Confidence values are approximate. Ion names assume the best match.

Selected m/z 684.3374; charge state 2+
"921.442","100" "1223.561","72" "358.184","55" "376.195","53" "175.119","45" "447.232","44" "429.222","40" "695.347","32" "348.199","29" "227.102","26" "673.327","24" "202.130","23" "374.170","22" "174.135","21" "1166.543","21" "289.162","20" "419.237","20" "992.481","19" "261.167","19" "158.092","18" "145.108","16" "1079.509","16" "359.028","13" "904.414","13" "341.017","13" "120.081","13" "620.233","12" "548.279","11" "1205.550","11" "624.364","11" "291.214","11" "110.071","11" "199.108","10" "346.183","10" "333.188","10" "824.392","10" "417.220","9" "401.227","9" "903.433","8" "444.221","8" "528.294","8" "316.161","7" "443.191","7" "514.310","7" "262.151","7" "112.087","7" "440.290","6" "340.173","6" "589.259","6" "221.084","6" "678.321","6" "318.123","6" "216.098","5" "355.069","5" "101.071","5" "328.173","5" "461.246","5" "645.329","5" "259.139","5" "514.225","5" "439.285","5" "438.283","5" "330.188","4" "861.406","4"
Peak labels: 175.119 [y1 +R]; 333.188 [y3 +GT]; 461.246 [y4 +Q]; 548.279 [y5 +S]; 695.347 [y6 +F]; 824.392 [y7 +E]; 921.442 [y8 +P]; 992.481 [y9 +A]; 1079.509 [y10 +S]; 1166.543 [y11 +S]; 202.130 [b1 +[iTRAQ4plex]-G]; 289.162 [b2 +S]; 376.195 [b3 +S]; 447.232 [b4 +A]; 673.327 [b6 +PE]; 158.092 [y1-NH3]; 259.139 [y2-NH3]; 316.161 [y3-NH3]; 444.221 [y4-NH3]; 678.321 [y6-NH3]; 903.433 [y8-H2O]; 904.414 [y8-NH3]; 358.184 [b3-H2O]; 429.222 [b4-H2O]; 174.135 [a1]; 261.167 [a2]; 348.199 [a3]; 419.237 [a4]; 645.329 [a6]; 199.108 [int. PE-CO]; 216.098 [int. SQ]; 227.102 [int. PE]; 374.170 [int. PEF]; 589.259 [int. PEFSQ]; 101.071 [imm Q]; 112.087 [imm R-NH3]; 120.081 [imm F]; 145.108 [tag ion]
Top hit: [iTRAQ4plex]-GSSAPEFSQGTR
Est. probability: 99%
PTMs: an iTRAQ 4-plex tag on the N-terminus
Molecular formula: C54[13C]3H90N17[15N]O21
Theoretical neutral mass: 1366.6599 Da
Error: +0.3 ppm
Explained intensity: 75%
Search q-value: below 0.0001
Protein: EF-hand calcium-binding domain-containing protein 6 (Efcab6, Q6P1E8)
Species: Mus musculus
Measured neutral mass: 1366.660 Da
Order not shown by the fragments: G10-T11

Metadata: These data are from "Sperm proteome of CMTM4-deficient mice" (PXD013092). Species sampled: Mus musculus. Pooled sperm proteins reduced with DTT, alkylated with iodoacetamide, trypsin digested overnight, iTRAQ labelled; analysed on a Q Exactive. Sample details: material: sperm; itraq mix: Cmtm4 knockout and wild type. Digested with trypsin. Recorded on Q Exactive.